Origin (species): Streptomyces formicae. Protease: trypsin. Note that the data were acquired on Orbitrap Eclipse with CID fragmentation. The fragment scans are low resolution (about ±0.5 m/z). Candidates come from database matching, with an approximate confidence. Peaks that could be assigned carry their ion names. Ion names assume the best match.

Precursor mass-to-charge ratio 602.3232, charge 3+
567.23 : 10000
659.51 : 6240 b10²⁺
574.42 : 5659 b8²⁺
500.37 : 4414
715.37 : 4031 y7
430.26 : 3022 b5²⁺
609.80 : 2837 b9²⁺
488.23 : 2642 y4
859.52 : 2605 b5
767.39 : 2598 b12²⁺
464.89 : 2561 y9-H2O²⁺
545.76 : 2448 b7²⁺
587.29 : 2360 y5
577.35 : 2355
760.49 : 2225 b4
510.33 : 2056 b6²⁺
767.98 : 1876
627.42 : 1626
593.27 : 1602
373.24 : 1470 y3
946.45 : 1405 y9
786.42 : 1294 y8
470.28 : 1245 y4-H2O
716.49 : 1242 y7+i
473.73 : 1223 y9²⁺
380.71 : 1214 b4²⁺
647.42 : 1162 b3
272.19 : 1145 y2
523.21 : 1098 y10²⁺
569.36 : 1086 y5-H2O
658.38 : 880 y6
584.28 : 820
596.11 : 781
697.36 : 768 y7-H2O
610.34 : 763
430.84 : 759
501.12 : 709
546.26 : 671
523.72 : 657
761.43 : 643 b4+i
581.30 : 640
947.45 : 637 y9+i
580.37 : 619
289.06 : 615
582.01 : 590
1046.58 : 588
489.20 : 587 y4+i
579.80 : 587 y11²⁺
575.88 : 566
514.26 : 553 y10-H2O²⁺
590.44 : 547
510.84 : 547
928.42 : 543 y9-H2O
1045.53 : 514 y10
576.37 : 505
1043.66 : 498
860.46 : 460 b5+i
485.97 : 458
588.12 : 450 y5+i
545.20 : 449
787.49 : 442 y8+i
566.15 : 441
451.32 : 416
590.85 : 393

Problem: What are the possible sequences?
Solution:
#1 (tmtpro)-NEVLVC(cam)AGAVDTPR (0.99)

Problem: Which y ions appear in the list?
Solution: y2, y3, y4, y5, y6, y7, y8, y9, y10 and y11.

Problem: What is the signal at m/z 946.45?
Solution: The identity of the m/z 946.45 peak is y9: the last 9 residues (CAGAVDTPR), charge 1+.

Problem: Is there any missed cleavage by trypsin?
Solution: None were missed.

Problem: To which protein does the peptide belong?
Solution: Choline dehydrogenase (KY5_4921, A0A291QE08), residues 243 to 256.